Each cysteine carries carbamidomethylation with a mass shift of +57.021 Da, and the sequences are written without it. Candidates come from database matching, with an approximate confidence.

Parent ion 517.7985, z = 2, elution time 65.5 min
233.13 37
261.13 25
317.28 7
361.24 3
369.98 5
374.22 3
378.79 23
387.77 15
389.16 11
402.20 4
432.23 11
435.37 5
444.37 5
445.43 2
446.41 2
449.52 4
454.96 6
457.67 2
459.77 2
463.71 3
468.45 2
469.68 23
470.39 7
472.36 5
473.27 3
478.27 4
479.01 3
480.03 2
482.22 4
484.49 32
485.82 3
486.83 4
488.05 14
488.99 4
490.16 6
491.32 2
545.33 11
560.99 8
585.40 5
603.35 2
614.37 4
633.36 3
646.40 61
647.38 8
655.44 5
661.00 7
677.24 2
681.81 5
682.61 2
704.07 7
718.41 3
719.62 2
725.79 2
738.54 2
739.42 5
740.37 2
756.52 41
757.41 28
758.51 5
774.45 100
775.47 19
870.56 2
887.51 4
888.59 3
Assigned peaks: 317.28: y3, 432.23: y4, 545.33: y5, 646.40: y6, 774.45: y7, 387.77: y7^2, 887.51: y8, 261.13: b2, 389.16: b3, 603.35: b5, 718.41: b6, 378.79: y7-18^2, 585.40: b5-18, 233.13: a2, 361.24: a3, 647.38: y6 isotope
Likeliest peptide: FLQTIDGLK - 99%
Calculated monoisotopic mass: 1033.5808 Da | Matched intensity: 51% | Cleavages seen: 6 of 8 | From protein: PDxFFG protein (mhp165, Q601N7) | Organism: Mesomycoplasma hyopneumoniae | Observed mass: 1033.582 Da | Residues whose order the peaks leave open: G7-K9

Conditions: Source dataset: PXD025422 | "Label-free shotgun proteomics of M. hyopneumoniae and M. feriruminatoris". The study's record names Mesomycoplasma hyopneumoniae 232 and Mycoplasma feriruminatoris. Conditions of this sample: strain: 232; material: cells; medium: Hayflick medium without glucose with 0.5% sodium pyruvate; time: 48 h growth. Peptides were generated by digestion with trypsin. Setup: LTQ Orbitrap Velos, CID. Low-resolution MS/MS; allow 0.5 m/z on fragment masses.